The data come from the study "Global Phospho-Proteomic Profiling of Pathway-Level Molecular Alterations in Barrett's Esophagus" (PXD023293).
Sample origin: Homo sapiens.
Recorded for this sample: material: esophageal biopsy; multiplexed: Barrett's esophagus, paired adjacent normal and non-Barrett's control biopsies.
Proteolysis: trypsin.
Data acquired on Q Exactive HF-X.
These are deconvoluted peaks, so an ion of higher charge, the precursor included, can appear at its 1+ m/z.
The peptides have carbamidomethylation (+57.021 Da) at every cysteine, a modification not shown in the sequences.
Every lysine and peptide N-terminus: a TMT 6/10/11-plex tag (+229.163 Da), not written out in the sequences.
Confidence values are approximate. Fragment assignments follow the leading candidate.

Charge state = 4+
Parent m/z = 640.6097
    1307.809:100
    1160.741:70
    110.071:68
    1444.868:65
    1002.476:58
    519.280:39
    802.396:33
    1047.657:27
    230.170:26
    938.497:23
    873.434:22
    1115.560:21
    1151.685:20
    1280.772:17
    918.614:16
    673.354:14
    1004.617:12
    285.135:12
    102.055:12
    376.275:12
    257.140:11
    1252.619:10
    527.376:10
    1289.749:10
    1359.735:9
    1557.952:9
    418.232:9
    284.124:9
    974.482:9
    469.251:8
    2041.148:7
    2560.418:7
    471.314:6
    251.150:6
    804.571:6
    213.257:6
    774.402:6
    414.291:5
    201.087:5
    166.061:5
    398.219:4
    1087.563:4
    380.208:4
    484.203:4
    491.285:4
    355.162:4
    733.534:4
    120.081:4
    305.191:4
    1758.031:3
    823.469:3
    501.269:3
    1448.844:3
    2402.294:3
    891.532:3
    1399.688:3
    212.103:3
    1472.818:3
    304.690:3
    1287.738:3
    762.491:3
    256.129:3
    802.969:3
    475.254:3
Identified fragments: y(1) = 376.275; y(2) = 733.534; y(3) = 804.571; y(4) = 918.614; y(5) = 1047.657; y(6) = 1160.741; y(7) = 1307.809; y(8) = 1444.868; y(9) = 1557.952; y(11) = 1758.031; y(14) = 2041.148; b(2) = 418.232; b(3) = 519.280; b(5) = 673.354; b(6) = 802.396; b(7) = 873.434; b(8) = 1002.476; b(9) = 1115.560; b(10) = 1252.619; b(11) = 1399.688; b(3)-H2O = 501.269; a(3) = 491.285; a(6) = 774.402; a(8) = 974.482; a(9) = 1087.563; EA internal = 201.087; IH internal = 251.150; TPG internal = 256.129; HF-CO internal = 257.140; PGE internal = 284.124; HF internal = 285.135; PGEA internal = 355.162; IHF internal = 398.219; PGEAE internal = 484.203; imm. E = 102.055; imm. H = 110.071; imm. F = 120.081; tag ion = 230.170
Leading candidate: GMTPGEAEIHFLENAKK
Confidence: 0.99
Also possible: n/a
Modified residues: only the fixed ones
Chemical formula: C106[13C]12H190N25[15N]3O32S
Intensity explained: 80%
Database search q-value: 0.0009
Precursor neutral mass: 2558.410 Da
Stretches of unproven order: G1-M2, P4-G5